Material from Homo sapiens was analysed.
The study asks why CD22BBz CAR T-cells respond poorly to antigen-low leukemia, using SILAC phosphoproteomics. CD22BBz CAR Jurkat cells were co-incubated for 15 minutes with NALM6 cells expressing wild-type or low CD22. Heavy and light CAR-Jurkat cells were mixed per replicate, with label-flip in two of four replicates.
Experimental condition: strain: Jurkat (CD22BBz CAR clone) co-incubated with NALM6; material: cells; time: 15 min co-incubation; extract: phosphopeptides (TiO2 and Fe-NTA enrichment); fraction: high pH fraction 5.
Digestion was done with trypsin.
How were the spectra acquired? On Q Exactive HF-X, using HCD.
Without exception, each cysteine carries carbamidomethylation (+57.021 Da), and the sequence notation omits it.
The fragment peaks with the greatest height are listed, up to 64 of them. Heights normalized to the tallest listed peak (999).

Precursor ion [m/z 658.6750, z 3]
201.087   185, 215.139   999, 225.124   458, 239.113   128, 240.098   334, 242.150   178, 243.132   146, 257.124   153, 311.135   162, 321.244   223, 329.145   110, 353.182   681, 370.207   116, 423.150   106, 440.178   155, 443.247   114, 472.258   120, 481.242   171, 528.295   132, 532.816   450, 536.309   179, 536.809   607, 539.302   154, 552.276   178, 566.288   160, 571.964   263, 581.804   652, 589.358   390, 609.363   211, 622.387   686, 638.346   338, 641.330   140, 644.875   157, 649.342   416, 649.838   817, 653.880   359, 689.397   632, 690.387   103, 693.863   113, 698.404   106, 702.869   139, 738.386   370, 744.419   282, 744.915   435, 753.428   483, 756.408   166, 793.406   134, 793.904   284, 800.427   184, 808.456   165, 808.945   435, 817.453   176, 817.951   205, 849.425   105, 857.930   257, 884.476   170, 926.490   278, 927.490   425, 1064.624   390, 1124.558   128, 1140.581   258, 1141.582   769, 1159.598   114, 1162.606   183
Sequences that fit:
#1 ELQQAELPNR(+6.02)S(+79.97)PGFGIK(+4.03): firm, 99%
Molecular formula: C77[13C]6H131[2H]4N24O29P | Calculated mass: 1973.0017 Da | Intensity explained: 55% | Cleavages seen: 7 of 16 | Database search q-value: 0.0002 | Protein: Pre-mRNA-processing factor 40 homolog B (PRPF40B, Q6NWY9) | Residues: 822-838
Fragment ions: y3 = 321.244 | y6 = 622.387 | y10 = 1162.606 | y10 2+ = 581.804 | y11 2+ = 638.346 | y12 2+ = 702.869 | y13 2+ = 738.386 | b2 = 243.132 | y10-H3PO4 = 1064.624 | y10-H3PO4 2+ = 532.816 | y11-H3PO4 2+ = 589.358 | y12-H3PO4 2+ = 653.880 | y12-H2O 2+ = 693.863 | y13-H3PO4 2+ = 689.397 | y14-H3PO4 2+ = 753.428 | y14-H2O 2+ = 793.406 | y14-NH3 2+ = 793.904 | y15-H3PO4 2+ = 817.453 | y15-NH3 2+ = 857.930 | b2-H2O = 225.124 | b3-H2O = 353.182 | b4-H2O = 481.242 | b5-H2O = 552.276 | a2 = 215.139 | AE internal = 201.087 | LQ internal = 242.150 | QQ internal = 257.124 | QAE-H2O internal = 311.135 | QAE internal = 329.145 | LQQ internal = 370.207 | PGFGI internal = 472.258 | y15-H3PO4 2+ isotope = 817.951